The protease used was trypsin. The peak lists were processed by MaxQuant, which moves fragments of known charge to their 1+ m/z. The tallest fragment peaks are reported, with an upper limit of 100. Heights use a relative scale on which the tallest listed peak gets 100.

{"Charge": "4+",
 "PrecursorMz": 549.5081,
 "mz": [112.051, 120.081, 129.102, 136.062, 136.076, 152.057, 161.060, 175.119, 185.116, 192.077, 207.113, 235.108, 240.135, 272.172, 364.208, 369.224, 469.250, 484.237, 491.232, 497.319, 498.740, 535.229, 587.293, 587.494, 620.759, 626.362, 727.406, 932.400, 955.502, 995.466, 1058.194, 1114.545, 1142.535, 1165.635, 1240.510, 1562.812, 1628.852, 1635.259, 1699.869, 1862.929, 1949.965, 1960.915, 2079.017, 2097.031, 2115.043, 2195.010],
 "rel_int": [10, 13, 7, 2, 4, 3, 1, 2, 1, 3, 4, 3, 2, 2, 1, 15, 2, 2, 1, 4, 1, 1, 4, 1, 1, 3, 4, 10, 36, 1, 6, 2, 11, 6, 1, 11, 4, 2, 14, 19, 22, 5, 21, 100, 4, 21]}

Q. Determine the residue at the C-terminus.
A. Arginine, R.

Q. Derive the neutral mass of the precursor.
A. 2194.003 Da [(m/z − 1.00728) × 4].

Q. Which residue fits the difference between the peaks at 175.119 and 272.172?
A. The gap comes to 97.053. The residue that fits is proline (P), residue mass 97.053.

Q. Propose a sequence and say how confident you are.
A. FSYHGS(ph)RDPIPMTEKPPR
Confidence: secure, 99%

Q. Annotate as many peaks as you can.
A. y8 at 955.502, y17-H3PO4 at 1949.965, prec at 2195.010, y16-H3PO4 at 1862.929, y3 at 369.224, y15-H3PO4 at 1699.869, F immonium at 120.081, b10-H3PO4 at 1142.535, y14-H3PO4 at 1562.812, b8-H3PO4 at 932.400, y10 at 1165.635, y16 at 1960.915, a2 at 207.113, y6 at 727.406, Y immonium at 136.076, y4 at 497.319, b2 at 235.108, y5 at 626.362, y1 at 175.119, y2 at 272.172, y8-H2O^2 at 469.250, y6^2 at 364.208, y3^2 at 185.116, b10 at 1240.510, b10^2 at 620.759, b4 at 535.229

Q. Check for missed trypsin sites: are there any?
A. Count: 1. Location: after R7.

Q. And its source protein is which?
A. G-protein coupled receptors family 1 profile domain-containing protein (A0A913X7H3), residues 394 to 411.

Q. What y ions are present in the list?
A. y1, y2, y3, y4, y5, y6, y8, y10 and y16.

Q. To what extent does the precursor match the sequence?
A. The expected m/z is 549.5080, making the error +0.1 ppm.